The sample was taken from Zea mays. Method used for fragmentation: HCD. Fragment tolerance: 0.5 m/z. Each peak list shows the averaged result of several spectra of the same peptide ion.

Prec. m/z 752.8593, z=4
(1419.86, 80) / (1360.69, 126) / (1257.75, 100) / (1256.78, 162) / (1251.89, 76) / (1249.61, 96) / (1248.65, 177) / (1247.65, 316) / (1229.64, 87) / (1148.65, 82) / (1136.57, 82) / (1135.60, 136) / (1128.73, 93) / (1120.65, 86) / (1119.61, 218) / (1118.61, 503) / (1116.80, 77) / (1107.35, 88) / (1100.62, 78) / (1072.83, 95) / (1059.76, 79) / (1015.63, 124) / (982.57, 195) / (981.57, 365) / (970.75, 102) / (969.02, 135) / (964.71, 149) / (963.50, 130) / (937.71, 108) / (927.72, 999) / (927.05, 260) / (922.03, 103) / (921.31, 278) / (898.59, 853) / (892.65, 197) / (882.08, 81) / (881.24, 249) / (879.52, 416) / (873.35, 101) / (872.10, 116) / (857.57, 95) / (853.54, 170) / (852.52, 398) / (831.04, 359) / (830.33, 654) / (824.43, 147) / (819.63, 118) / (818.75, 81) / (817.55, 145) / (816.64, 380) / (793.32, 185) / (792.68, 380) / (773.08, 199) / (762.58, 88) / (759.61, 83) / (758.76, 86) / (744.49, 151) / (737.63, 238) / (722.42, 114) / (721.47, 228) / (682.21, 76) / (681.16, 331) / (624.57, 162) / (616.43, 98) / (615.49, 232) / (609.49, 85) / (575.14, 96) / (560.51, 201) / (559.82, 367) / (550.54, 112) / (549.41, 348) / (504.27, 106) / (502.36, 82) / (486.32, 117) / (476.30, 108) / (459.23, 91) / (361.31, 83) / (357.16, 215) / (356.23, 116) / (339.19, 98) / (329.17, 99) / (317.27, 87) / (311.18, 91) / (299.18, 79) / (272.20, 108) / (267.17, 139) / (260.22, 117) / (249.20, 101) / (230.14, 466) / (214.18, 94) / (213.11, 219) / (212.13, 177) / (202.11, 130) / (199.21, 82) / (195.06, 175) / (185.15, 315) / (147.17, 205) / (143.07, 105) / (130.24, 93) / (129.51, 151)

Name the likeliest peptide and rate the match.
  DNSGFITRDELESALIEHEMGDTSTIK: 99%

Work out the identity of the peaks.
y1	147.17
y2	260.22
y3	361.31
y5	549.41
y7	721.47
y8	852.52
y9	981.57
y10	1118.61
y10²⁺	559.82
y11	1247.65
y12	1360.69
y12²⁺	681.16
y13²⁺	737.63
y14²⁺	773.08
y15²⁺	816.64
y16²⁺	881.24
y19²⁺	1059.76
y21³⁺	792.68
y22³⁺	830.33
y23³⁺	879.52
y24³⁺	898.59
b2	230.14
b3	317.27
b10	1135.60
y9-H2O	963.50
y10-H2O	1100.62
y11-H2O	1229.64
b2-H2O	212.13
b2-NH3	213.11
b3-H2O	299.18
b4-H2O	356.23
b4-NH3	357.16
a2	202.11
y5 iso1	550.54
y7 iso1	722.42
y8 iso1	853.54
y9 iso1	982.57
y10 iso1	1119.61
b10 iso1	1136.57